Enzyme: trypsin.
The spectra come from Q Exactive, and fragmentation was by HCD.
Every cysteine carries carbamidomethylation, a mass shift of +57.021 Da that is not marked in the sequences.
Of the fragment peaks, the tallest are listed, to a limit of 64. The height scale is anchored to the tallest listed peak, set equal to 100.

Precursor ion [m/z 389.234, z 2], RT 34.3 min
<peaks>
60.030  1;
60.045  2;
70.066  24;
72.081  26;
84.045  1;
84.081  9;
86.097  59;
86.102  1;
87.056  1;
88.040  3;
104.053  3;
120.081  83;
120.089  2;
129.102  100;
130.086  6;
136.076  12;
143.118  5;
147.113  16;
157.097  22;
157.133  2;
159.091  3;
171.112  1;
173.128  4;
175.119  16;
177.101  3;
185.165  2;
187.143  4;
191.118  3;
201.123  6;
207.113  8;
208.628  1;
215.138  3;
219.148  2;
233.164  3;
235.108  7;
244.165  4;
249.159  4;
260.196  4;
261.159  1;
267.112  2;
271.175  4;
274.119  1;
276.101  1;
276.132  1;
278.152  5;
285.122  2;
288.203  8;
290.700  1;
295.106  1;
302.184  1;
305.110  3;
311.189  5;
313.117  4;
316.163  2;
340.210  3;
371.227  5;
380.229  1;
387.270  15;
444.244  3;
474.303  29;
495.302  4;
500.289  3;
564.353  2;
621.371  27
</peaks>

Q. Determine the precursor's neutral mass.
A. Result 776.453 Da; calc: (m/z − 1.00728) × 2.

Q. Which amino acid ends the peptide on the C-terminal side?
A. Arginine (R)

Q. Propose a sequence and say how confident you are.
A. GVFSVIR [confident, 98%]

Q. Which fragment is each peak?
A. 60.045 [S immonium] | 72.081 [V immonium] | 86.097 [L/I immonium] | 120.081 [F immonium] | 129.102 [a2] | 157.097 [b2] | 175.119 [y1] | 207.113 [int FS-CO] | 235.108 [int FS] | 271.175 [y2-NH3] | 288.203 [y2] | 302.184 [y5-H2O^2] | 311.189 [y5^2] | 380.229 [precursor-H2O^2] | 387.270 [y3] | 474.303 [y4] | 621.371 [y5]

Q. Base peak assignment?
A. The peak at m/z 129.102 belongs to a2, i.e. the first 2 residues (GV), charge 1+, minus CO.

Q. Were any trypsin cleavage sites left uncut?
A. No.

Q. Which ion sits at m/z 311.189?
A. The peak at m/z 311.189 is the ion y5^2, which here means the last 5 residues (FSVIR), charge 2+.